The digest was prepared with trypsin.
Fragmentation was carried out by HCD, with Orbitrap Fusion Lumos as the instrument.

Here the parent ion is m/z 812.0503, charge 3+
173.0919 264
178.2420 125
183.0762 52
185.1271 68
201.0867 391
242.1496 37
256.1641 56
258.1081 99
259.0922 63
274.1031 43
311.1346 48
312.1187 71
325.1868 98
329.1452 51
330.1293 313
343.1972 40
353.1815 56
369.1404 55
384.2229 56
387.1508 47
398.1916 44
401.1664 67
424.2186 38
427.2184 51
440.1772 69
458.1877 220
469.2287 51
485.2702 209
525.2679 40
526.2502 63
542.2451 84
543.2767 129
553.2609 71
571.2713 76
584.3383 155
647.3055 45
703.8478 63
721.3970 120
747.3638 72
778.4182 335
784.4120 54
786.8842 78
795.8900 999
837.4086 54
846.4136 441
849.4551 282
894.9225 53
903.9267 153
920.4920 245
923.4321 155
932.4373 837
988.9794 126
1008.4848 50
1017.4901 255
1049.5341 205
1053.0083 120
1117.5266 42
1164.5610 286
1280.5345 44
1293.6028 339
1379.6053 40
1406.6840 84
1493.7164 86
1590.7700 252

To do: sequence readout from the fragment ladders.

Charge 3+ and m/z 812.0503 put the neutral mass of the precursor at 2433.129 Da.

With water plus a proton (19.018) as the starting point, the y ladder from the C-terminus reads:
y1 185.1271: +166.1093 = R(+10.01)
y2 256.1641: +71.0370 = A
y3 384.2229: +128.0588 = Q
y4 485.2702: +101.0473 = T
y5 584.3383: +99.0681 = V
y6 721.3970: +137.0587 = H
y7 778.4182: +57.0212 = G
y8 849.4551: +71.0369 = A
y9 920.4920: +71.0369 = A
y10 1049.5341: +129.0421 = E
y11 1164.5610: +115.0269 = D
y12 1293.6028: +129.0418 = E
y13 1406.6840: +113.0812 = L/I
y14 1493.7164: +87.0324 = S
y15 1590.7700: +97.0536 = P
Last y -> MH+ (whole peptide): 843.37 = an unread stretch

Start at 1.007 (a proton) and follow the b series from the N-terminus:
b2 201.0867: +200.0794 = a mass that would fit A + E, or C + P
b3 330.1293: +129.0426 = E
b4 401.1664: +71.0371 = A
b5 458.1877: +57.0213 = G
b6 571.2713: +113.0836 = L/I

b 571.2713 plus y 1590.7700 differs from the neutral mass plus two protons by 273.10 = a mass that would fit S + W

Sequence with mass gaps: [gap 200.0794]EAGL[gap 273.10]PSLEDEAAGHVTQAR[Label:13C(6)15N(4)]. L stands for leucine or isoleucine, which have the same mass.

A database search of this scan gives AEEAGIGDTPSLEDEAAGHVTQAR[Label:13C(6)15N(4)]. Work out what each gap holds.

200.0794 Da is AE, whose residues add up to 200.080.
273.10 Da is GDT, whose residues add up to 273.096.
Its calculated mass is 2433.128 Da, and the precursor gives 2433.129.

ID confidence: 0.99
Explained peaks: a2 at 173.0919, b2-H2O at 183.0762, y1 at 185.1271, b2 at 201.0867, int(AGI) at 242.1496, y2 at 256.1641, int(EAG) at 258.1081, int(EE) at 259.0922, int(GDT) at 274.1031, b3-H2O at 312.1187, int(EAAG) at 329.1452, b3 at 330.1293, y3 at 384.2229, int(EEAG) at 387.1508, b4 at 401.1664, int(PSLE) at 427.2184, b5-H2O at 440.1772, b5 at 458.1877, y4 at 485.2702, y10(2+) at 525.2679, int(PSLED) at 542.2451, a6 at 543.2767, b6-H2O at 553.2609, b6 at 571.2713, y5 at 584.3383, y12(2+) at 647.3055, y13(2+) at 703.8478, y6 at 721.3970, y14(2+) at 747.3638, y7 at 778.4182, y15-H2O(2+) at 786.8842, y15(2+) at 795.8900, y16-H2O(2+) at 837.4086, y16(2+) at 846.4136, y8 at 849.4551, y17-H2O(2+) at 894.9225, y17(2+) at 903.9267, y9 at 920.4920, y18-H2O(2+) at 923.4321, y18(2+) at 932.4373, y19(2+) at 988.9794, y20-H2O(2+) at 1008.4848, y20(2+) at 1017.4901, y10 at 1049.5341, y21(2+) at 1053.0083, y22(2+) at 1117.5266, y11 at 1164.5610, y12 at 1293.6028, y13 at 1406.6840, y14 at 1493.7164, y15 at 1590.7700